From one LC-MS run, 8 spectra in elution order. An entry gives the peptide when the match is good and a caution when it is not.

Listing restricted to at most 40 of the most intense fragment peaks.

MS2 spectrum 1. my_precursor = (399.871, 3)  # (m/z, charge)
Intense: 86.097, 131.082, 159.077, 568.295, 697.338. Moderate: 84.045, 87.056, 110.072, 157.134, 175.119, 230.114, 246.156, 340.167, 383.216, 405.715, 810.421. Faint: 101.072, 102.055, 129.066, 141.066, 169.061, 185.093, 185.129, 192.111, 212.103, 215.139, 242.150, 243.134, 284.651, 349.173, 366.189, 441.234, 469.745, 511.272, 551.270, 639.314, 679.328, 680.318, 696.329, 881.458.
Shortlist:
1. SATGALEGQHAR (prob. 99%)
Bonds covered: 10 of 11
Order not shown by the fragments: S1-A2
Fragment matches:
m/z 175.119: y1
m/z 246.156: y2
m/z 383.216: y3
m/z 192.111: y3 2+
m/z 511.272: y4
m/z 568.295: y5
m/z 284.651: y5 2+
m/z 697.338: y6
m/z 349.173: y6 2+
m/z 810.421: y7
m/z 405.715: y7 2+
m/z 881.458: y8
m/z 441.234: y8 2+
m/z 469.745: y9 2+
m/z 159.077: b2
m/z 366.189: y3-NH3
m/z 551.270: y5-NH3
m/z 679.328: y6-H2O
m/z 680.318: y6-NH3
m/z 340.167: y6-H2O 2+
m/z 141.066: b2-H2O
m/z 131.082: a2
m/z 129.066: GA internal
m/z 157.134: AL-CO internal
m/z 185.129: AL internal
m/z 212.103: ATG-H2O internal
m/z 215.139: LE-CO internal
m/z 230.114: ATG internal
m/z 242.150: GAL internal
m/z 243.134: LE internal
m/z 84.045: immonium E-H2O
m/z 86.097: immonium L/I
m/z 101.072: immonium Q
m/z 102.055: immonium E
m/z 110.072: immonium H

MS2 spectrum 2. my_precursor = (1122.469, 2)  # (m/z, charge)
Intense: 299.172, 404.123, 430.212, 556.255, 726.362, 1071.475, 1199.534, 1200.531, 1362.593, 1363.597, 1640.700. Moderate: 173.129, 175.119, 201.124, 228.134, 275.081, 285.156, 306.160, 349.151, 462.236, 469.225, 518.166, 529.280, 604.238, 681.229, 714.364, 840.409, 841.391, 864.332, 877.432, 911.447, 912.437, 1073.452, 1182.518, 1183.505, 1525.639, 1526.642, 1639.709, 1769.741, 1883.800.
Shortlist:
1. TVC(cam)NEN(deam)YYQC(cam)ANGISYMR (prob. 65%)
2. TVC(cam)NENYYQ(deam)C(cam)ANGISYMR (prob. 20%)
3. TVC(cam)NENYYQC(cam)ANGISYMR isolated at M+1 (prob. 5%)
Fragment matches, assuming the first:
m/z 175.119: y1
m/z 306.160: y2
m/z 469.225: y3
m/z 556.255: y4
m/z 726.362: y6
m/z 840.409: y7
m/z 911.447: y8
m/z 1071.475: y9
m/z 1199.534: y10
m/z 1362.593: y11
m/z 1525.639: y12
m/z 1640.700: y13
m/z 1769.741: y14
m/z 1883.800: y15
m/z 201.124: b2
m/z 604.238: b5
m/z 1182.518: y10-NH3
m/z 864.332: b7-H2O
m/z 173.129: a2
m/z 275.081: C(cam)N internal
m/z 285.156: NGI internal
m/z 404.123: C(cam)NE internal
m/z 1200.531: y10 isotope
m/z 1363.597: y11 isotope
m/z 1526.642: y12 isotope

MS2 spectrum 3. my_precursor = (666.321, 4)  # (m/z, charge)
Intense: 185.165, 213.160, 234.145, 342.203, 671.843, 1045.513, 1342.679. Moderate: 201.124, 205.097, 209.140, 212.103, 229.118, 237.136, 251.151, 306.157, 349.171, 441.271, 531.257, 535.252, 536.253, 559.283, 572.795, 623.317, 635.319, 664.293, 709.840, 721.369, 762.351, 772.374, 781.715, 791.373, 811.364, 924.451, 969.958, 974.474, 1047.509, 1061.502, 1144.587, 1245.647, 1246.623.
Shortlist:
1. GFNPAHVGEGLYGNSVHIFEWDSK isolated at M+2 (prob. 85%)
2. none of these (prob. 15%)
Bonds covered: 10 of 23
Order not shown by the fragments: G1-F2, N3-L11, G13-V16, S23-K24
Fragment matches:
m/z 234.145: y2
m/z 349.171: y3
m/z 535.252: y4
m/z 664.293: y5
m/z 811.364: y6
m/z 924.451: y7
m/z 1061.502: y8
m/z 531.257: y8 2+
m/z 709.840: y12 2+
m/z 791.373: y13 2+
m/z 205.097: b2
m/z 306.157: PAH internal
m/z 536.253: y4 isotope

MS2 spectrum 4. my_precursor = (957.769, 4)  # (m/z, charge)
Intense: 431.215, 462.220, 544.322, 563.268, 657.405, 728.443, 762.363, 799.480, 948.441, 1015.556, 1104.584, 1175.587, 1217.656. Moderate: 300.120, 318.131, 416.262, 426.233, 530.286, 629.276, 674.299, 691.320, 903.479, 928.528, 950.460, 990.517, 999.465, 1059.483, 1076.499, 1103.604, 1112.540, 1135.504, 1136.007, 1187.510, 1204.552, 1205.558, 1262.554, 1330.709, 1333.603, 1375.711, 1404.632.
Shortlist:
1. NVVLLHNNEAIPTN(deam)LINNPSLTLINLSSINEEAIK isolated at M+2 (prob. 15%)
2. NVVLLHNNEAIPTNLIN(deam)NPSLTLINLSSINEEAIK isolated at M+2 (prob. 15%)
3. NVVLLHNNEAIPTNLINN(deam)PSLTLINLSSINEEAIK isolated at M+2 (prob. 15%)
4. NVVLLHNNEAIPTNLINNPSLTLIN(deam)LSSINEEAIK isolated at M+2 (prob. 5%)
5. none of these (prob. 50%)
Fragment matches, assuming the first:
m/z 903.479: y8
m/z 990.517: y9
m/z 1103.604: y10
m/z 1330.709: y12
m/z 1104.584: b10
m/z 1217.656: b11

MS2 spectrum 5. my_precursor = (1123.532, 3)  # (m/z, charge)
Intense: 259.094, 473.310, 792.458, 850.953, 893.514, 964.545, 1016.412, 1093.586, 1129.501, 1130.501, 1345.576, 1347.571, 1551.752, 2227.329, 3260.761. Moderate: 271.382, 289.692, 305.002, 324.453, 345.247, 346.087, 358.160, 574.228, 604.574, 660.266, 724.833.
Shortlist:
1. VPC(cam)PTC(cam)TEALSEVEEIDDDIEATGYVQVVK isolated at M+2 (prob. 90%)
Bonds covered: 10 of 29
Order not shown by the fragments: V1-A9, S11-E12, V13-I16, D17-I20, G24-V26, V28-K30
Fragment matches:
m/z 345.247: y3
m/z 473.310: y4
m/z 792.458: y7
m/z 893.514: y8
m/z 964.545: y9
m/z 1093.586: y10
m/z 1551.752: y14
m/z 1016.412: b9
m/z 1129.501: b10
m/z 1345.576: b12
m/z 259.094: EE internal
m/z 346.087: DDD internal
m/z 358.160: EVE internal
m/z 660.266: PTC(cam)TEA internal
m/z 1130.501: b10 isotope

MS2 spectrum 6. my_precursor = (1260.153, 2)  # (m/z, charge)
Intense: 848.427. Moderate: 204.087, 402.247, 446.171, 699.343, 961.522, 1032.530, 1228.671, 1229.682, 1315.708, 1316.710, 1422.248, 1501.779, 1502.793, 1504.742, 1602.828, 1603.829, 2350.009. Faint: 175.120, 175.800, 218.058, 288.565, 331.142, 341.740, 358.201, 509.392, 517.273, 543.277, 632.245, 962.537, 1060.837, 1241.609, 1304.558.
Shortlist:
1. VSLC(cam)GLDGLTWSPVAIPSFDNIR isolated at M+2 (prob. 90%)
Bonds covered: 9 of 22
Order not shown by the fragments: V1-L9, P13-A15, P17-F19, N21-I22
Fragment matches:
m/z 175.120: y1
m/z 402.247: y3
m/z 517.273: y4
m/z 848.427: y7
m/z 961.522: y8
m/z 1228.671: y11
m/z 1315.708: y12
m/z 1501.779: y13
m/z 1602.828: y14
m/z 218.058: C(cam)G internal
m/z 331.142: LC(cam)G internal
m/z 446.171: C(cam)GLD internal
m/z 1229.682: y11 isotope
m/z 1316.710: y12 isotope
m/z 1502.793: y13 isotope
m/z 1603.829: y14 isotope

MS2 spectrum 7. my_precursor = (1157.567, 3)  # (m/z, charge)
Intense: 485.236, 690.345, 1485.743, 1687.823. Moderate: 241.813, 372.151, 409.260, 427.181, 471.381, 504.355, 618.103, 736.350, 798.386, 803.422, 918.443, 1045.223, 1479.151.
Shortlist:
1. NQEILAELSNAEQTLQN(deam)SPLEDLDISAELDR isolated at M+1 (prob. 55%)
2. NQEILAELSN(deam)AEQTLQNSPLEDLDISAELDR isolated at M+1 (prob. 20%)
3. NQEILAELSNAEQTLQ(deam)NSPLEDLDISAELDR isolated at M+1 (prob. 5%)
4. NQEILAELSNAEQ(deam)TLQNSPLEDLDISAELDR isolated at M+1 (prob. 5%)
5. none of these (prob. 15%)
Fragment matches, assuming the first:
m/z 690.345: y6
m/z 803.422: y7
m/z 918.443: y8
m/z 1485.743: y13
m/z 1687.823: y15
m/z 372.151: b3
m/z 485.236: b4
m/z 798.386: b7

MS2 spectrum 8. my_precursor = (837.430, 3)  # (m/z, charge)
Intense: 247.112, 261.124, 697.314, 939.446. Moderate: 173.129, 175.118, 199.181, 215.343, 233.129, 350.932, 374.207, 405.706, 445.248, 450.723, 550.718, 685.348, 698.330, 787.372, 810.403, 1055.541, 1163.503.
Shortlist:
1. HESTEILEIGMTIQEIDYFLK isolated at M+1 (prob. 90%)
Bonds covered: 5 of 20
Order not shown by the fragments: H1-I6, I9-I13, Q14-I16, D17-K21
Fragment matches:
m/z 685.348: y5
m/z 1055.541: y8
m/z 697.314: b6
m/z 810.403: b7
m/z 405.706: b7 2+
m/z 939.446: b8

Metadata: Peptides were produced with trypsin as the protease. The fragmentation method was HCD.